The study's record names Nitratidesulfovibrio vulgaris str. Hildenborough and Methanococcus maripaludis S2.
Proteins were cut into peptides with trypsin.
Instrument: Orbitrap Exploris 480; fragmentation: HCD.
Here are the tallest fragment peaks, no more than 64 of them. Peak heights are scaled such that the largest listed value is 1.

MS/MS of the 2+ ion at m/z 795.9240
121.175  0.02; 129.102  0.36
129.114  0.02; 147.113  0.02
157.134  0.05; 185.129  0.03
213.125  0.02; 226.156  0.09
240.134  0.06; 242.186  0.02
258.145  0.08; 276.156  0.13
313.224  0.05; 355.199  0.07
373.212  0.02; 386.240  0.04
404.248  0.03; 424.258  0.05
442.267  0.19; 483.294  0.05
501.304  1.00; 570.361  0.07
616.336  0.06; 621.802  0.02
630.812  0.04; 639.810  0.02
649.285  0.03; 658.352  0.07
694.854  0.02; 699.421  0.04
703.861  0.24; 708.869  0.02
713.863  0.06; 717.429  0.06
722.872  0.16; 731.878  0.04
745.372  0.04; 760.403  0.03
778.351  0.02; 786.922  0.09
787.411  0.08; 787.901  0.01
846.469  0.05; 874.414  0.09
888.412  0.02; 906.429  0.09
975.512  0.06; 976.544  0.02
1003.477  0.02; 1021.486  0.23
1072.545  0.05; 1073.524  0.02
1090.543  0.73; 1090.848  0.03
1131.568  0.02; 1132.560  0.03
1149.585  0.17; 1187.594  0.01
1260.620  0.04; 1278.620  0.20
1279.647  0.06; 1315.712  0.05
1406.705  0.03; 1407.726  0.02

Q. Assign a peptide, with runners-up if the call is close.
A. ALKEKFEEDPKEK
How sure: almost certain, 99%

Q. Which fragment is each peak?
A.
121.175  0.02 [?]; 129.102  0.36 [y1-H2O]
129.114  0.02 [?]; 147.113  0.02 [y1]
157.134  0.05 [a2]; 185.129  0.03 [b2]
213.125  0.02 [?]; 226.156  0.09 [PK internal]
240.134  0.06 [?]; 242.186  0.02 [LK internal]
258.145  0.08 [y2-H2O]; 276.156  0.13 [y2]
313.224  0.05 [b3]; 355.199  0.07 [PKE internal]
373.212  0.02 [?]; 386.240  0.04 [y3-H2O]
404.248  0.03 [y3]; 424.258  0.05 [b4-H2O]
442.267  0.19 [b4]; 483.294  0.05 [y4-H2O]
501.304  1.00 [y4]; 570.361  0.07 [b5]
616.336  0.06 [y5]; 621.802  0.02 [?]
630.812  0.04 [y10-H2O++]; 639.810  0.02 [y10++]
649.285  0.03 [?]; 658.352  0.07 [b11++]
694.854  0.02 [y11-H2O++]; 699.421  0.04 [b6-H2O]
703.861  0.24 [y11++]; 708.869  0.02 [?]
713.863  0.06 [b12-H2O++]; 717.429  0.06 [b6]
722.872  0.16 [b12++]; 731.878  0.04 [?]
745.372  0.04 [y6]; 760.403  0.03 [y12++]
778.351  0.02 [?]; 786.922  0.09 [parent-H2O++]
787.411  0.08 [parent-NH3++]; 787.901  0.01 [?]
846.469  0.05 [b7]; 874.414  0.09 [y7]
888.412  0.02 [?]; 906.429  0.09 [?]
975.512  0.06 [b8]; 976.544  0.02 [?]
1003.477  0.02 [y8-H2O]; 1021.486  0.23 [y8]
1072.545  0.05 [b9-H2O]; 1073.524  0.02 [b9-NH3]
1090.543  0.73 [b9]; 1090.848  0.03 [?]
1131.568  0.02 [y9-H2O]; 1132.560  0.03 [y9-NH3]
1149.585  0.17 [y9]; 1187.594  0.01 [b10]
1260.620  0.04 [y10-H2O]; 1278.620  0.20 [y10]
1279.647  0.06 [?]; 1315.712  0.05 [?]
1406.705  0.03 [y11]; 1407.726  0.02 [?]

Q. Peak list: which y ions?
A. y1, y2, y3, y4, y5, y6, y7, y8, y9, y10, y11 and y12.